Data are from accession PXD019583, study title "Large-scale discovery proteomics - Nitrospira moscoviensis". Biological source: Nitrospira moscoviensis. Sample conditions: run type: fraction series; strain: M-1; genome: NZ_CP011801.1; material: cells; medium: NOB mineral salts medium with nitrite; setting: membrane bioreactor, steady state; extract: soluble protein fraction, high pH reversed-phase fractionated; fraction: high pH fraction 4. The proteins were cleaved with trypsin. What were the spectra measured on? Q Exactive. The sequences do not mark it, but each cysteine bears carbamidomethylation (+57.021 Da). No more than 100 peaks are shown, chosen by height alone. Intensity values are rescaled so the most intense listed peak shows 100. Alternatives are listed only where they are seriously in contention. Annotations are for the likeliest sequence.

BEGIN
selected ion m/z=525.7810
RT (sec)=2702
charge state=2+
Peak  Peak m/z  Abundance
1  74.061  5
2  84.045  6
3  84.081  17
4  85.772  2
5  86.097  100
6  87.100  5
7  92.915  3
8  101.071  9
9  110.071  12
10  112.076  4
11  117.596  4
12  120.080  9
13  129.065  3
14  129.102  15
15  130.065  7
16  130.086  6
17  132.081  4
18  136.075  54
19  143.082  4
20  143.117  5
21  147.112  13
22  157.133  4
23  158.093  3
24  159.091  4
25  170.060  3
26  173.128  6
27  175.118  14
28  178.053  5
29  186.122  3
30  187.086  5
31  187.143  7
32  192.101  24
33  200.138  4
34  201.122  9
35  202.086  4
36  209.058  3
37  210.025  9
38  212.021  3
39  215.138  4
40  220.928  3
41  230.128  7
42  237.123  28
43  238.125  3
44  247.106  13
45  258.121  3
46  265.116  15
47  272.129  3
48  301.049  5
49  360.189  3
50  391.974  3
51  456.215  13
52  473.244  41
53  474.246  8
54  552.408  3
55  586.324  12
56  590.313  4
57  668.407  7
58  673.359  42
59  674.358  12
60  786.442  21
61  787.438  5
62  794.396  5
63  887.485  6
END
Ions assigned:
imm. L/I: 86.097
imm. Y: 136.075
y6: 673.359
y4: 473.244
y4^2: 237.123
y7: 786.442
b2: 265.116
y1: 175.118
b2-H2O: 247.106
y4-NH3: 456.215
y6 13C: 674.358
y5: 586.324
IS internal: 201.122
y4 13C: 474.246
TI-CO internal: 187.143
IS-CO internal: 173.128
y8: 887.485
imm. L/I 13C: 87.100
imm. T: 74.061
y7 13C: 787.438
TI internal: 215.138
b3-H2O: 360.189
y1-NH3: 158.093
Top candidate: YTISLPSNR
Confidence: near certain, 99%
Formula: C46H75N13O15
Explained intensity: 64%
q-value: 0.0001
Organism: Nitrospira moscoviensis
Neutral mass: 1049.547 Da
Residues whose order the peaks leave open: P6-N8